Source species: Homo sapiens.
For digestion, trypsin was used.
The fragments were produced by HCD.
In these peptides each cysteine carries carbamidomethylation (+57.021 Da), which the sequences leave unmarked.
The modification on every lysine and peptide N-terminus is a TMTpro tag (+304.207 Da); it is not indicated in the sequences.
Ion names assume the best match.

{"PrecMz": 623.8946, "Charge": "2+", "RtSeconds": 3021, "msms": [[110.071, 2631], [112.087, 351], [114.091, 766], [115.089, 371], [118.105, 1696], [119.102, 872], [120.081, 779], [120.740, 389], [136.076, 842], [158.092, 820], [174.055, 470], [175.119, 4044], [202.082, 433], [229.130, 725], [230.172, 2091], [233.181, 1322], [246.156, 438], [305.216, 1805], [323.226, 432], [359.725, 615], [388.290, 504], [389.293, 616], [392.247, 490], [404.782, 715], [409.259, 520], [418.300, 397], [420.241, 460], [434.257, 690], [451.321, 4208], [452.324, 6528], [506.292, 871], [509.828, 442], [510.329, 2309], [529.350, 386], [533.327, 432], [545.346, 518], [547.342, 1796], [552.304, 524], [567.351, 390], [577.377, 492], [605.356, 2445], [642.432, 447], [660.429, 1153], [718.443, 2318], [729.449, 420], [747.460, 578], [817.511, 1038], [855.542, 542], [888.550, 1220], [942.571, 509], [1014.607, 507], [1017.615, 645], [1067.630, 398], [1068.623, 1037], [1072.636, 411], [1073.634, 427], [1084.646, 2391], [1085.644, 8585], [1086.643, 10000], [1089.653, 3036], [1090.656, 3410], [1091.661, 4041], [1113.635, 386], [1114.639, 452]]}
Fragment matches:
175.119  y1
246.156  y2
529.350  y5
642.432  y6
855.542  y8
392.247  b1
506.292  b2
605.356  b3
718.443  b4
817.511  b5
888.550  b6
158.092  y1-NH3
229.130  y2-NH3
112.087  imm(R-NH3)
305.216  intact tag
Leading candidate: SNVIVALAR [99%]
Modified residues: only the fixed ones
Elemental formula: C49[13C]7H100N14[15N]2O15
Precursor error: +1.4 ppm
Explained intensity: 20%
Bond coverage: 8 of 8
Protein match: Sortilin-related receptor (SORL1, Q92673)
Protein's organism: Homo sapiens
Precursor neutral mass: 1245.775 Da
Order not fixed by the main ion series: none